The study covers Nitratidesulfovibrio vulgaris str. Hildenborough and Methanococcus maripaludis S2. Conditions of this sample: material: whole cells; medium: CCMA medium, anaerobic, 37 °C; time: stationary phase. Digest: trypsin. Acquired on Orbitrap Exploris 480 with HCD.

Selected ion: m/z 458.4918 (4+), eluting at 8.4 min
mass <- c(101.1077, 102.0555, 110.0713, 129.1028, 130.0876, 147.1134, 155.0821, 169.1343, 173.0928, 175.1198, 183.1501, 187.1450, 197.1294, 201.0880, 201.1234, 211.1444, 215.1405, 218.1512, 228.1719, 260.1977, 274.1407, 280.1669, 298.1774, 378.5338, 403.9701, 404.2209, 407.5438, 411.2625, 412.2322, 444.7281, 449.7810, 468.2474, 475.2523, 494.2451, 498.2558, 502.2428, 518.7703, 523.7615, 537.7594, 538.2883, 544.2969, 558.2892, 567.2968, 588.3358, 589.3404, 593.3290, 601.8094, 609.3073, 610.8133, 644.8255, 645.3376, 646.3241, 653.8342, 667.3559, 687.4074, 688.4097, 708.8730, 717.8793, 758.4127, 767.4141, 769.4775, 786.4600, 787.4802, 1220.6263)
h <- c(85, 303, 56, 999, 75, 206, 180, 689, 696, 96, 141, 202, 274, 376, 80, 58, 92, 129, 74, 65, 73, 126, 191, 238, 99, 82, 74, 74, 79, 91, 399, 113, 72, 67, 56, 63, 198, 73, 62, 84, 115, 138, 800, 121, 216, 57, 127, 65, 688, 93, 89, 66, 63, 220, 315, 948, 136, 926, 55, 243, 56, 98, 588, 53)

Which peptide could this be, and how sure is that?
AEPVTISPTTRHEGHAK
Match confidence: fairly confident, 90%

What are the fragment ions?
immonium K (101.11) | immonium E (102.06) | immonium H (110.07) | y1-H2O (129.10) | y1-NH3 (130.09) | y1 (147.11) | int. PV-CO (169.13) | a2 (173.09) | int. TI-CO (187.15) | int. PV (197.13) | b2 (201.09) | y2-NH3 (201.12) | int. TI (215.14) | y2 (218.15) | int. PVT-H2O (280.17) | int. PVT (298.18) | y10+++ (378.53) | y11+++ (407.54) | int. PVTI (411.26) | y4 (412.23) | y8++ (468.25) | b5 (498.26) | y9++ (518.77) | y15+++ (544.30) | y10-H2O++ (558.29) | y10++ (567.30) | b6-H2O (593.33) | y11-H2O++ (601.81) | y11++ (610.81) | y12++ (667.36) | y13-H2O++ (708.87) | y13++ (717.88) | y14-H2O++ (758.41) | y14++ (767.41) | y11 (1220.63)

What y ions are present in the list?
y1, y2, y4, y8, y9, y10, y11, y12, y13, y14 and y15.